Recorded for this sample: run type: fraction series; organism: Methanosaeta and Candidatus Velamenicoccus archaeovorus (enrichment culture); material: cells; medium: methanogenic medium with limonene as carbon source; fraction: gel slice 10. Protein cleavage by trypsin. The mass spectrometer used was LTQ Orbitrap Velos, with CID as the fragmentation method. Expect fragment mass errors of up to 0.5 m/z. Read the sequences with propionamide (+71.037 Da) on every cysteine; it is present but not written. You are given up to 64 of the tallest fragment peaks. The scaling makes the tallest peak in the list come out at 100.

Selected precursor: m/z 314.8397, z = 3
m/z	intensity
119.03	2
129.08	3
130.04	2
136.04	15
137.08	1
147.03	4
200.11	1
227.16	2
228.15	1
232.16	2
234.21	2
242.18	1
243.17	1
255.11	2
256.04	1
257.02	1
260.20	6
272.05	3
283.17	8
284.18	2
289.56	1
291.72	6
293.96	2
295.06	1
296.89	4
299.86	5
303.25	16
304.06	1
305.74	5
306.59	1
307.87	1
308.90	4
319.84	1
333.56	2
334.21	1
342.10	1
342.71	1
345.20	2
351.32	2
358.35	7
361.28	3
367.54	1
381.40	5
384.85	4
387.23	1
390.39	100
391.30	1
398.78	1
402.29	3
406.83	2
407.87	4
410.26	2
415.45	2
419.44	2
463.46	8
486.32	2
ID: YFRDTLK, 99%
Formula: C44H67N11O12; Theoretical neutral mass: 941.4971 Da; Precursor error: +0.2 ppm; Bonds covered: 4 of 6
Peaks accounted for: 129.08 is y1-18, 136.04 is imm(Y), 147.03 is y1, 260.20 is y2, 291.72 is b4^2, 361.28 is y3, 390.39 is y6^2